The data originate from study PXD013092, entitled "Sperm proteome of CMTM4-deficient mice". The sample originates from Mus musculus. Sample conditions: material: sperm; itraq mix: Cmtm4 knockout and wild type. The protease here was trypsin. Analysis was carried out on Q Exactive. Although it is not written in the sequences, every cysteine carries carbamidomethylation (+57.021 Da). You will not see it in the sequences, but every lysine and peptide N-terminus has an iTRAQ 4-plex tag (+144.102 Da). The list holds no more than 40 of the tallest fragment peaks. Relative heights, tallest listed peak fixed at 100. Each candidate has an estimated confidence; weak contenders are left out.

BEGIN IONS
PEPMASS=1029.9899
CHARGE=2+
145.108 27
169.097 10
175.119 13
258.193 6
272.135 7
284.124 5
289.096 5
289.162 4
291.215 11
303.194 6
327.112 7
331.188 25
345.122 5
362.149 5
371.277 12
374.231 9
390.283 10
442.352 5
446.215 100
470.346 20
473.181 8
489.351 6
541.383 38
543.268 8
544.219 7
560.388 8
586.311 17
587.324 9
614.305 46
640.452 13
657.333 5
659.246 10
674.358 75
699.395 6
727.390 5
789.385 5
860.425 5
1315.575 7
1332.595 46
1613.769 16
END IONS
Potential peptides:
#1 WDPAIPSCQADSGLQNR, 99%
Formula: C84[13C]3H135N26[15N]O29S
Monoisotopic mass: 2057.9711 Da
Precursor mass error: -2.8 ppm
Cleavages seen: 11 of 16
Source protein: Zona pellucida sperm-binding protein 3 receptor (Zp3r, Q60736)
Protein's organism: Mus musculus
Observed mass: 2057.965 Da
Residues the ladder does not order: P6-Q9, G13-Q15
Annotation: 145.108 = intact tag, 169.097 = internal-PA, 175.119 = y1, 272.135 = y2-NH3, 284.124 = internal-DPA, 289.096 = internal-CQ, 289.162 = y2, 303.194 = a1, 327.112 = internal-PSC-H2O, 331.188 = b1, 345.122 = internal-PSC, 446.215 = b2, 473.181 = internal-PSCQ, 543.268 = b3, 544.219 = internal-PSCQA, 586.311 = a4, 587.324 = y5, 614.305 = b4, 657.333 = y6-NH3, 659.246 = internal-PSCQAD, 674.358 = y6, 699.395 = a5, 727.390 = b5, 789.385 = y7, 860.425 = y8, 1315.575 = y12-NH3, 1332.595 = y12, 1613.769 = y15